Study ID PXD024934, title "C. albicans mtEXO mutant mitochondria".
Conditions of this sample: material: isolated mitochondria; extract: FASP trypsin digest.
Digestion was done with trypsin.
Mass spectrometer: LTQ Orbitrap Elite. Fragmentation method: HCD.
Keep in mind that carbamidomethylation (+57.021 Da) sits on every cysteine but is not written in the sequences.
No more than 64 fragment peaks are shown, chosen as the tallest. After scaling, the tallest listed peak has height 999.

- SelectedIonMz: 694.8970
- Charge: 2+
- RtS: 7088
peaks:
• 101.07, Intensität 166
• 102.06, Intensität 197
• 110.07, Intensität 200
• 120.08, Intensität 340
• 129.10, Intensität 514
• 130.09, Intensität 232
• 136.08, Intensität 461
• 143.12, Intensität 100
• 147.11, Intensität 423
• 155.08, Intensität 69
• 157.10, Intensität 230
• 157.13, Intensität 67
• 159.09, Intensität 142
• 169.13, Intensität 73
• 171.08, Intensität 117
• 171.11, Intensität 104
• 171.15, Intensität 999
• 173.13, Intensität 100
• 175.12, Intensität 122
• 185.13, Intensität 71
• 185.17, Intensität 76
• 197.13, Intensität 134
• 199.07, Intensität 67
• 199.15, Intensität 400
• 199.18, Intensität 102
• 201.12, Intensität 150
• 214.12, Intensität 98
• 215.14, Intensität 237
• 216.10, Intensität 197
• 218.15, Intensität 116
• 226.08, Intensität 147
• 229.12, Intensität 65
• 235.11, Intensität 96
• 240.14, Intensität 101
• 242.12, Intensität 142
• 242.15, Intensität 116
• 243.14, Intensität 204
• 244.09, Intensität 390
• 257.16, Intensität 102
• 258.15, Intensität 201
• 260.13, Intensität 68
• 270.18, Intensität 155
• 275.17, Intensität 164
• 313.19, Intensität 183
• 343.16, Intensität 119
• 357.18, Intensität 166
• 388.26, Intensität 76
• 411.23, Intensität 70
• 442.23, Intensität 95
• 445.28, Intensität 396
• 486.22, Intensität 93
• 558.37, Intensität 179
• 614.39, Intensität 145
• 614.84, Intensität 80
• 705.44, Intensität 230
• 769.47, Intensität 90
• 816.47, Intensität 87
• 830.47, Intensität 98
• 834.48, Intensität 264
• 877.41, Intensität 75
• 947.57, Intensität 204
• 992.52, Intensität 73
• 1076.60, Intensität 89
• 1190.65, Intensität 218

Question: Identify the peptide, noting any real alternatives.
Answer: VVNELEFLGLQK
Posterior probability: 99%

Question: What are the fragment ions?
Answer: 101.07 [imm(Q)]; 102.06 [imm(E)]; 120.08 [imm(F)]; 129.10 [y1-18]; 130.09 [y1-17]; 143.12 [int LG-28]; 147.11 [y1]; 171.11 [int LG]; 171.15 [a2]; 199.15 [b2]; 214.12 [int VN]; 215.14 [int EL-28]; 216.10 [int NE-28]; 226.08 [int NE-18]; 242.15 [int LQ]; 243.14 [int EL]; 244.09 [int NE]; 257.16 [y2-18]; 258.15 [y2-17]; 275.17 [y2]; 313.19 [b3]; 343.16 [int VNE]; 357.18 [int NEL]; 388.26 [y3]; 442.23 [b4]; 445.28 [y4]; 486.22 [int NELE]; 558.37 [y5]; 705.44 [y6]; 816.47 [y7-18]; 834.48 [y7]; 947.57 [y8]; 1190.65 [y10]

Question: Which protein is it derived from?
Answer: Transcriptional regulator of yeast form adherence 3 (TRY3, Q5A1M4), residues 37 to 48.

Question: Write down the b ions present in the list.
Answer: b2, b3 and b4.

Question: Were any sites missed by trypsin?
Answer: Zero missed sites.